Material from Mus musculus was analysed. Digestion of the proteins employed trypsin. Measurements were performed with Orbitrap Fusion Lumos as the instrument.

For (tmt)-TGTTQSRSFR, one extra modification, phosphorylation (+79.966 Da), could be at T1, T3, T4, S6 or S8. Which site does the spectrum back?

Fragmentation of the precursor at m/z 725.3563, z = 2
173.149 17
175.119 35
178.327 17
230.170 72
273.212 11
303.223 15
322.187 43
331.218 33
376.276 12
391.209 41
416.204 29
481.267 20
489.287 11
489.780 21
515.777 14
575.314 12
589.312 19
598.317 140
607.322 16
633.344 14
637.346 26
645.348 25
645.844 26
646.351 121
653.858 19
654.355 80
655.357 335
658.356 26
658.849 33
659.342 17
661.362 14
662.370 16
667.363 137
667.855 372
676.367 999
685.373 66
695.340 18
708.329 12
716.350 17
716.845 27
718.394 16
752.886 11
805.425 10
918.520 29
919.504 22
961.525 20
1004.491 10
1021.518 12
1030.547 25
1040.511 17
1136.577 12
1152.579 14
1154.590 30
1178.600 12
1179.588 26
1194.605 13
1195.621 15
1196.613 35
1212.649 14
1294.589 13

Compatible with b7++ at 481.267, b6+ at 805.425 and b7+ at 961.525: S8. Not compatible: S6. On the basis of b7++ at 481.267, b5+ at 718.394 and b7+ at 961.525, the site that fits is S8, not T4. The observation of b7++ at 481.267, b5+ at 718.394 and b7+ at 961.525 is consistent with S8 and inconsistent with T3. The modification is placed on S8, which gives (tmt)-TGTTQSRS(ph)FR.

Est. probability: 0.99
Labelled peaks:
mz,ion
175.119,y1+
322.187,y2+
331.218,b1+
489.287,b3+
718.394,b5+
805.425,b6+
961.525,b7+
481.267,b7++
391.209,y3-H3PO4+
1021.518,y9-H3PO4+
1030.547,b8-H3PO4+
515.777,b8-H3PO4++
589.312,b9-H3PO4++
303.223,a1+
676.367,parent-H3PO4++
716.350,parent-H2O++
716.845,parent-NH3++
230.170,cleaved tag